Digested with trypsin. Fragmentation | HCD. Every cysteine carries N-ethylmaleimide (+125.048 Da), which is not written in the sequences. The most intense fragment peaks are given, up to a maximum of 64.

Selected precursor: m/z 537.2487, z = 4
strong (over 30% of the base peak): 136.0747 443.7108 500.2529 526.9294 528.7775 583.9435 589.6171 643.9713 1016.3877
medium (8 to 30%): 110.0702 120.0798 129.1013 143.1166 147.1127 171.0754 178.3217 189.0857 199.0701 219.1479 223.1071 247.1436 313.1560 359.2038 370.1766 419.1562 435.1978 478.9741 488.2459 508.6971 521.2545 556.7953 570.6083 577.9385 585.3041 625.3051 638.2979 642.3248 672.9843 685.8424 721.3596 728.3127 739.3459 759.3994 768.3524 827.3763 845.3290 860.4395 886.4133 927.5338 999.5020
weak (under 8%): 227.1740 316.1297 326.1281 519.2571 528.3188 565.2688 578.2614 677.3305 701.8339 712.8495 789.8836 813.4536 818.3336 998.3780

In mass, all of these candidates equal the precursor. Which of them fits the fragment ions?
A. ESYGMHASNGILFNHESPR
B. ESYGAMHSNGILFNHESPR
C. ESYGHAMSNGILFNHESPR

Candidate A. Matched ions (b and y): 21 for A, 18 for B and 18 for C.

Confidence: near certain
Annotation: {"359.2038": "y(3)", "488.2459": "y(4)", "625.3051": "y(5)", "313.1560": "y(5)++", "739.3459": "y(6)", "370.1766": "y(6)++", "886.4133": "y(7)", "443.7108": "y(7)++", "999.5020": "y(8)", "500.2529": "y(8)++", "556.7953": "y(9)++", "585.3041": "y(10)++", "642.3248": "y(11)++", "685.8424": "y(12)++", "721.3596": "y(13)++", "789.8836": "y(14)++", "526.9294": "y(14)+++", "570.6083": "y(15)+++", "589.6171": "y(16)+++", "643.9713": "y(17)+++", "672.9843": "y(18)+++", "435.1978": "y(7)-NH3++", "677.3305": "y(12)-NH3++", "712.8495": "y(13)-NH3++", "199.0701": "b(2)-H2O", "419.1562": "b(4)-H2O", "845.3290": "b(8)-H2O", "1016.3877": "b(10)-H2O", "508.6971": "b(10)-H2O++", "189.0857": "a(2)", "227.1740": "int(IL)", "326.1281": "int(GMH)", "110.0702": "imm. H", "120.0798": "imm. F", "136.0747": "imm. Y"}